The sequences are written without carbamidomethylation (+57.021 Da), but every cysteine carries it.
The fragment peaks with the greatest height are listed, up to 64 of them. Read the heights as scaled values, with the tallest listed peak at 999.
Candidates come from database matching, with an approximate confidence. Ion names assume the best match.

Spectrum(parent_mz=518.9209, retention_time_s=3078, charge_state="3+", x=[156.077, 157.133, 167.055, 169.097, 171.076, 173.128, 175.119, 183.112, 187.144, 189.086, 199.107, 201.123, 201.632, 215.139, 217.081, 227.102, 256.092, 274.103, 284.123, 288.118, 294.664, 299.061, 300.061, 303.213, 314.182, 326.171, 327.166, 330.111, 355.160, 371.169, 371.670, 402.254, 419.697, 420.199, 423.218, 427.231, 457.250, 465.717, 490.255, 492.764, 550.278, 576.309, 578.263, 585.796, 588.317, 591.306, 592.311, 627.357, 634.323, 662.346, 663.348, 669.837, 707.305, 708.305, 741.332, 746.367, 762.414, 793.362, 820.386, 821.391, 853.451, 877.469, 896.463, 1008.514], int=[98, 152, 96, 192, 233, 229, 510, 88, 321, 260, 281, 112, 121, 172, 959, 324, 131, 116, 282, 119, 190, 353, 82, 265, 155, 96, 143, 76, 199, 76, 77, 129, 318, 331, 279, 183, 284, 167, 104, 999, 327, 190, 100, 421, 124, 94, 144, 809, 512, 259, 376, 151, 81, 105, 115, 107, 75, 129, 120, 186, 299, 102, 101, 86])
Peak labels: 175.119 y1 +R; 402.254 y3 +AR; 201.632 y3 2+; 588.317 y5 +AD; 294.664 y5 2+; 457.250 y8 2+ +PLD; 492.764 y9 2+ +A; 550.278 y10 2+ +D; 585.796 y11 2+ +A; 634.323 y12 2+ +P; 423.218 y12 3+; 669.837 y13 2+ +A; 217.081 b2 +TD; 288.118 b3 +A; 896.463 y8-NH3; 189.086 a2; 284.123 internal DAP; 326.171 internal PLD; 355.160 internal DAPA
Rank 1: TDAPADAPLDADARR
Probability: 0.99
PTMs: none
Elemental formula: C63H103N21O25
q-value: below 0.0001
Species: Ruegeria pomeroyi
Order taken from the database: T1-D2, P8-D10, A11-D12, A13-R14

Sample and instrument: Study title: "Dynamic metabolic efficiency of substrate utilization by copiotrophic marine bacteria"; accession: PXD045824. Species listed for the study: Alteromonas macleodii and Ruegeria pomeroyi DSS-3. Conditions of this sample: strain: DSS-3; material: cells; medium: acetate. The digestion used trypsin. Spectrometer: Orbitrap Fusion.